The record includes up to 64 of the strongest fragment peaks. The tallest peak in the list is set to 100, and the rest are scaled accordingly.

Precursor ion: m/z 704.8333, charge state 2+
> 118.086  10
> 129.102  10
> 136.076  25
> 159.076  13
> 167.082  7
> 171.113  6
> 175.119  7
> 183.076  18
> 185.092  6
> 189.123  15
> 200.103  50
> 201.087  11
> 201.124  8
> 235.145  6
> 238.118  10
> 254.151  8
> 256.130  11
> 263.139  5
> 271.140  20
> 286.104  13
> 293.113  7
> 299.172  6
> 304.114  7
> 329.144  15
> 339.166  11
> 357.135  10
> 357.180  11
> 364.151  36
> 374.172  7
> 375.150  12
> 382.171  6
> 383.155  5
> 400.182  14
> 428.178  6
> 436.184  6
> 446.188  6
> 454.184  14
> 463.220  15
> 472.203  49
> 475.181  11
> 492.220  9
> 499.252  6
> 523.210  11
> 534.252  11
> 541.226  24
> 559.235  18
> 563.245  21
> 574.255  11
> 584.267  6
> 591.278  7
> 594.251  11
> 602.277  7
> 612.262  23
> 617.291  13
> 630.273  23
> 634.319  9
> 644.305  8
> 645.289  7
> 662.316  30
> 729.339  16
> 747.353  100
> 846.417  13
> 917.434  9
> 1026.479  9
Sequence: AQAEYVPSATDSAV, probability 99%
Chemical formula: C60H93N15O24
Theoretical neutral mass: 1407.6518 Da
Bonds covered: 8 of 13
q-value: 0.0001
Protein: RNA helicase (SMACR_03227, A0A8S8ZZ79)
Species: Sordaria macrospora
Precursor neutral mass: 1407.652 Da
Peak assignments: y(1) = 118.086; y(2) = 189.123; y(8) = 747.353; y(9) = 846.417; b(2) = 200.103; b(3) = 271.140; b(4) = 400.182; b(5) = 563.245; b(6) = 662.316; b(9) = 917.434; y(2)-H2O = 171.113; y(8)-H2O = 729.339; b(2)-NH3 = 183.076; b(4)-H2O = 382.171; b(4)-NH3 = 383.155; b(6)-H2O = 644.305; b(6)-NH3 = 645.289; a(6) = 634.319; internal-PSA-H2O = 238.118; internal-PSA = 256.130; internal-TDS-H2O = 286.104; internal-TDS = 304.114; internal-QAE = 329.144; internal-AEY = 364.151; internal-SATD = 375.150; internal-AEYV = 463.220; internal-PSATD = 472.203; internal-PSATDS = 559.235; imm(Y) = 136.076

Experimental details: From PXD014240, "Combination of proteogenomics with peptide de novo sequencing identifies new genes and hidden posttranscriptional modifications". Organism: Sordaria macrospora. The sample: strain: R19027 (wild type); genotype: wild type; genome: PRJNA391581; material: mycelium; time: 7 days; medium: BMM liquid medium; method: trypsin digestion, pH 8. The proteins were cleaved with trypsin.